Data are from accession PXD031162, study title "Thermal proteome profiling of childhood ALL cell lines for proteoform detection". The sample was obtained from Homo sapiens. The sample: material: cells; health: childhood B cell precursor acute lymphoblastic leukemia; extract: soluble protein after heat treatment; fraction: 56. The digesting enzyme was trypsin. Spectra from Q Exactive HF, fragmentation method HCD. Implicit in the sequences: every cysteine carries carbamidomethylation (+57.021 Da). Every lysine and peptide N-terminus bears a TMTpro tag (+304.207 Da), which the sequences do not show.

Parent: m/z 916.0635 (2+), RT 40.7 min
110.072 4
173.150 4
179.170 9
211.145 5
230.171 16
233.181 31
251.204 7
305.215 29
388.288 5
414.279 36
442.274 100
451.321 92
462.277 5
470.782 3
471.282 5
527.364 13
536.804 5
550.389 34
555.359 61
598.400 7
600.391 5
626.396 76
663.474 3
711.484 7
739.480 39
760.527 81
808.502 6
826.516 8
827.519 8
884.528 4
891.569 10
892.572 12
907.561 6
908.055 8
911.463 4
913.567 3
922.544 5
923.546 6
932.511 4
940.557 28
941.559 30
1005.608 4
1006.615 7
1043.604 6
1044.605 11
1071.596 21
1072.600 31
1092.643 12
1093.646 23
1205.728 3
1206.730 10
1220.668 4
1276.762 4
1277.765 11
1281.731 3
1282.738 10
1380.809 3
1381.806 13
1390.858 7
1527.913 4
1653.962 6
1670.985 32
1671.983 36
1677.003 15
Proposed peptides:
1. HLAISNMPLVK - firm
Chemical formula: C71[13C]14H145N17[15N]4O20S
Theoretical neutral mass: 1830.1047 Da
Precursor error: +4.3 ppm
Explained intensity: 67%
Observed mass: 1830.112 Da
Order taken from the database: none
Fragment ions:
110.072 4 imm(H)
173.150 4 ?
179.170 9 ?
211.145 5 int(PL)
230.171 16 ?
233.181 31 ?
251.204 7 ?
305.215 29 intact tag
388.288 5 ?
414.279 36 a1
442.274 100 b1
451.321 92 y1
462.277 5 ?
470.782 3 b6^2+
471.282 5 ?
527.364 13 a2
536.804 5 ?
550.389 34 y2
555.359 61 b2
598.400 7 a3
600.391 5 ?
626.396 76 b3
663.474 3 y3
711.484 7 a4
739.480 39 b4
760.527 81 y4
808.502 6 b5-H2O
826.516 8 b5
827.519 8 b5 iso1
884.528 4 ?
891.569 10 y5
892.572 12 ?
907.561 6 ?
908.055 8 ?
911.463 4 ?
913.567 3 ?
922.544 5 b6-H2O
923.546 6 ?
932.511 4 ?
940.557 28 b6
941.559 30 b6 iso1
1005.608 4 y6
1006.615 7 ?
1043.604 6 a7
1044.605 11 ?
1071.596 21 b7
1072.600 31 ?
1092.643 12 y7
1093.646 23 ?
1205.728 3 y8
1206.730 10 ?
1220.668 4 ?
1276.762 4 y9
1277.765 11 ?
1281.731 3 b9
1282.738 10 ?
1380.809 3 b10
1381.806 13 ?
1390.858 7 ?
1527.913 4 ?
1653.962 6 ?
1670.985 32 ?
1671.983 36 ?
1677.003 15 ?